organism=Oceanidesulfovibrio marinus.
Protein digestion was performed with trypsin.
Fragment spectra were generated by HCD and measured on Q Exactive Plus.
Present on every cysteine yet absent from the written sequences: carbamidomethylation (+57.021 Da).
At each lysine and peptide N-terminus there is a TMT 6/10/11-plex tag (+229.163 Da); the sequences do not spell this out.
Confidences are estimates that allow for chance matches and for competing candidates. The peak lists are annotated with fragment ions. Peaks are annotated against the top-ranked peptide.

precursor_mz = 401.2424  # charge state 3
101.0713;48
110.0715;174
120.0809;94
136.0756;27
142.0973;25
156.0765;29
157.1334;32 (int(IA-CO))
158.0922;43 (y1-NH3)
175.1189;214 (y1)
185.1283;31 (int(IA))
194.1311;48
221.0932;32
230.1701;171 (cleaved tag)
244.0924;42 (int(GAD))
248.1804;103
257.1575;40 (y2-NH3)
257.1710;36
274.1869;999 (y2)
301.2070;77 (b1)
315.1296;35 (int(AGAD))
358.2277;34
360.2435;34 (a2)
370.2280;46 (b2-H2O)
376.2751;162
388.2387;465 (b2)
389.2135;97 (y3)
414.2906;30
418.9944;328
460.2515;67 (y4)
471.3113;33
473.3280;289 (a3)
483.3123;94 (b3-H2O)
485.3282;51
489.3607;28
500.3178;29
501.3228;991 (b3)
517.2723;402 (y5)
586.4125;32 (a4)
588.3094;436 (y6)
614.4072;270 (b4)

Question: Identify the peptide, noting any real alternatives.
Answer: ASIIAGADVR, very strong, 99%

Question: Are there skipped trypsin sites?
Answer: Count: 0.

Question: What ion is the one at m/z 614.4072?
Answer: Peak at m/z 614.4072, assigned b4: the first 4 residues (ASII), charge 1+.

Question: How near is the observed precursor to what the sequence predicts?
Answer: Taking 401.2416 as the calculated m/z, the error equals +2.0 ppm.

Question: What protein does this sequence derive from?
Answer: Aminotransferase (DQK91_00465, A0A6P1ZKY0), residues 134 to 143.